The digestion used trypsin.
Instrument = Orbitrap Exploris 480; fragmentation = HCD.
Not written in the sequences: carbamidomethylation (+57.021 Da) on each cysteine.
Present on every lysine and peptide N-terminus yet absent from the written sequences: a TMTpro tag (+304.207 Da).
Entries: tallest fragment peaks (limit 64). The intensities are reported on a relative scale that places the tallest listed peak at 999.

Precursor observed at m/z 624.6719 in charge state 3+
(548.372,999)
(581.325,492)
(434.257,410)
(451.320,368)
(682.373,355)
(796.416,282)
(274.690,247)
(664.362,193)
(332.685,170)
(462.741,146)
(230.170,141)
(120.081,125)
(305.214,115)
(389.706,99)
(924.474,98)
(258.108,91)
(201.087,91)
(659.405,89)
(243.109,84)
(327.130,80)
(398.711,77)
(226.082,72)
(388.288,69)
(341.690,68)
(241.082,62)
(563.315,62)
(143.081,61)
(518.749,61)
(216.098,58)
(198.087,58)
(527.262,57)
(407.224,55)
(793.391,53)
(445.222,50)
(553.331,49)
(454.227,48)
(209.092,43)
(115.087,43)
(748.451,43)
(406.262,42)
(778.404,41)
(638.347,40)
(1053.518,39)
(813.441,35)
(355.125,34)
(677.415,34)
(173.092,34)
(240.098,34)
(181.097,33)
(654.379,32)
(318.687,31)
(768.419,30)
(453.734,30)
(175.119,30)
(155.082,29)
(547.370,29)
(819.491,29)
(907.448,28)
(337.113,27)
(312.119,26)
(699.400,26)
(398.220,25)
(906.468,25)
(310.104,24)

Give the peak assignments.
| m/z | ion |
|---|---|
| 451.320 | y1 +K |
| 548.372 | y2 +P |
| 274.690 | y2++ |
| 677.415 | y3 +E |
| 748.451 | y4 +A |
| 819.491 | y5 +A |
| 434.257 | b1 +E |
| 581.325 | b2 +F |
| 682.373 | b3 +T |
| 796.416 | b4 +N |
| 924.474 | b5 +Q |
| 1053.518 | b6 +E |
| 659.405 | y3-H2O |
| 563.315 | b2-H2O |
| 664.362 | b3-H2O |
| 778.404 | b4-H2O |
| 906.468 | b5-H2O |
| 907.448 | b5-NH3 |
| 406.262 | a1 |
| 553.331 | a2 |
| 654.379 | a3 |
| 768.419 | a4 |
| 115.087 | int AA-CO |
| 143.081 | int AA |
| 173.092 | int EA-CO |
| 198.087 | int TN-H2O |
| 201.087 | int EA |
| 216.098 | int TN |
| 240.098 | int QE-H2O |
| 243.109 | int NQ |
| 258.108 | int QE |
| 120.081 | immonium F |
| 305.214 | tag ion |

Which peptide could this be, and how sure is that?
EFTNQEAAEPK
Confidence in the match: 99%
Competing matches: n/a

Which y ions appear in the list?
y1, y2, y3, y4 and y5.

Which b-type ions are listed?
b1, b2, b3, b4, b5 and b6.

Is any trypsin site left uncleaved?
No.

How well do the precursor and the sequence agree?
The error is +0.9 ppm, given a calculated m/z of 624.6713.